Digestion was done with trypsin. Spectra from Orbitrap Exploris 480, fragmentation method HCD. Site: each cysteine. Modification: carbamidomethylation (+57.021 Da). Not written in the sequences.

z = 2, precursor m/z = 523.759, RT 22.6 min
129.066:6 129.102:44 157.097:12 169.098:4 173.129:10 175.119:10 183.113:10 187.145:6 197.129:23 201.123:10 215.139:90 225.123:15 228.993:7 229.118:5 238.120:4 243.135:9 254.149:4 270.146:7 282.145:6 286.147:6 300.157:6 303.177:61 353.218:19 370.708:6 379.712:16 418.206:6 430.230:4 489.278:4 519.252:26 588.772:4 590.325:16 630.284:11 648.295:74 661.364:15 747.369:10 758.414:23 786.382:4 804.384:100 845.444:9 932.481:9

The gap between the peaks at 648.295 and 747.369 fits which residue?
It works out to 99.074, which fits valine (V) (residue mass 99.068).

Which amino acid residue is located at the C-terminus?
R (arginine).

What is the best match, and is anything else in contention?
EIGVETDQR 0.99

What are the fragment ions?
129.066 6 none
129.102 44 int. GV-CO
157.097 12 int. GV
169.098 4 none
173.129 10 none
175.119 10 y1
183.113 10 none
187.145 6 none
197.129 23 none
201.123 10 int. VE-CO
215.139 90 a2
225.123 15 b2-H2O
228.993 7 none
229.118 5 int. VE
238.120 4 none
243.135 9 b2
254.149 4 none
270.146 7 none
282.145 6 b3-H2O
286.147 6 y2-NH3
300.157 6 b3
303.177 61 y2
353.218 19 none
370.708 6 none
379.712 16 none
418.206 6 y3
430.230 4 none
489.278 4 none
519.252 26 y4
588.772 4 none
590.325 16 none
630.284 11 y5-H2O
648.295 74 y5
661.364 15 none
747.369 10 y6
758.414 23 none
786.382 4 y7-H2O
804.384 100 y7
845.444 9 none
932.481 9 none

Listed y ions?
y1, y2, y3, y4, y5, y6 and y7.

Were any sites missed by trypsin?
No missed cleavages.